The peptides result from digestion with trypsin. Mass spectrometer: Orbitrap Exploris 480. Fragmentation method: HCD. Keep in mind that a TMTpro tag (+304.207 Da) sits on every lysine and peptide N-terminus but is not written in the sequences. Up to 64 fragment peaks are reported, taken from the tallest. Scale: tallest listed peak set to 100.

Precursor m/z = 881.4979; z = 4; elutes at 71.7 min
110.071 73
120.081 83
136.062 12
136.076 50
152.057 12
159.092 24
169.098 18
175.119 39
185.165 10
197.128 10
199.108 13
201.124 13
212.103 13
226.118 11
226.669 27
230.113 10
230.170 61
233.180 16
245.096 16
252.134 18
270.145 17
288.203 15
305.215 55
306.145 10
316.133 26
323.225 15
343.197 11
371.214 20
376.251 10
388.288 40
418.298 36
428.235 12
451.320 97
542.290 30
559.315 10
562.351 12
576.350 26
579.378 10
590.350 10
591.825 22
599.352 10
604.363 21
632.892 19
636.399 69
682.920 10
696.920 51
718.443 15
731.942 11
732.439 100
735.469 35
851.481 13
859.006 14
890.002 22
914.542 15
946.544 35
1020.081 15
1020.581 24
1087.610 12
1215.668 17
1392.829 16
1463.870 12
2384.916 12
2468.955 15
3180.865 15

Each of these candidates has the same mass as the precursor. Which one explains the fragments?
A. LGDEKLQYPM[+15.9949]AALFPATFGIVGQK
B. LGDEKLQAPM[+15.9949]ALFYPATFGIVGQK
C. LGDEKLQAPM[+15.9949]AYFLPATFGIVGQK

Option B. Matched b and y ions: 10 for A, 15 for B and 13 for C.

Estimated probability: 99%
What each peak is: F immonium = 120.081, Y immonium = 136.076, internal AP = 169.098, internal PM[+15.9949] = 245.096, internal PAT-H2O = 252.134, internal PAT = 270.145, cleaved tag = 305.215, internal TFG = 306.145, internal APM[+15.9949] = 316.133, b1 = 418.298, y1 = 451.320, a3 = 562.351, b5^2+ = 576.350, y2 = 579.378, b3 = 590.350, b6^2+ = 632.892, y3 = 636.399, b7^2+ = 696.920, y4-NH3 = 718.443, b8^2+ = 732.439, y4 = 735.469, b11^2+ = 890.002, b12^2+ = 946.544, b13^2+ = 1020.081, b13^2+ 13C = 1020.581, b7 = 1392.829, b8 = 1463.870